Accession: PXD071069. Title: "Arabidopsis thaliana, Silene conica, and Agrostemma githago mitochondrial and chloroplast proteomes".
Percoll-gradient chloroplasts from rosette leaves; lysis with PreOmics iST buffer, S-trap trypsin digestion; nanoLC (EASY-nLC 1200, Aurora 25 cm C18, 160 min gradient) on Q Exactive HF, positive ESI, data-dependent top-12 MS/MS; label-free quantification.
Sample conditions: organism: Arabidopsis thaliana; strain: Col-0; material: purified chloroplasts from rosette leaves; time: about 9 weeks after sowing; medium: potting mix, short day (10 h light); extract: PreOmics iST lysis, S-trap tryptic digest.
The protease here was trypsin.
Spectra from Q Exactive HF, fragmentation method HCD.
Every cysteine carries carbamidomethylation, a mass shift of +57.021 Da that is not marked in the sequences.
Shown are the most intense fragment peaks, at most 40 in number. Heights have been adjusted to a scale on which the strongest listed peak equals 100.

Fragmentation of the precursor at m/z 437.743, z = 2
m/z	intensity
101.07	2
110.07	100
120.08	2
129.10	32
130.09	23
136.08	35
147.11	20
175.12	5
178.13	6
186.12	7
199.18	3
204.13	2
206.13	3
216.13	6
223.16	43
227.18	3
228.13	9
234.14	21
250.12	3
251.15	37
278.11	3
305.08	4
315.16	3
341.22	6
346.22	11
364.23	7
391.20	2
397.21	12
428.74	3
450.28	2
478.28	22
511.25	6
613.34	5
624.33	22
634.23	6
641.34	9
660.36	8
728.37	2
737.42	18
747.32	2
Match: HLLNYSK [0.99]
Mods: none | Explained intensity: 90% | Bond coverage: 6 of 6 | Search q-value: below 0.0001 | Measured neutral mass: 873.471 Da | Stretches of unproven order: none
Ion assignments:
ion	m/z
imm(H)	110.07
a2	223.16
b2	251.15
imm(Y)	136.08
y1-H2O	129.10
y1-NH3	130.09
b4	478.28
y5	624.33
y2	234.14
y1	147.11
y6	737.42
y3	397.21
b3-H2O	346.22
b5	641.34
int(LN)	228.13
b3	364.23
y4	511.25
int(LLN)	341.22
y2-H2O	216.13
a5	613.34
int(NY-CO)	250.12
int(LL-CO)	199.18
p-H2O²⁺	428.74
int(NY)	278.11
int(LL)	227.18
b6	728.37
int(LNY)	391.20
a4	450.28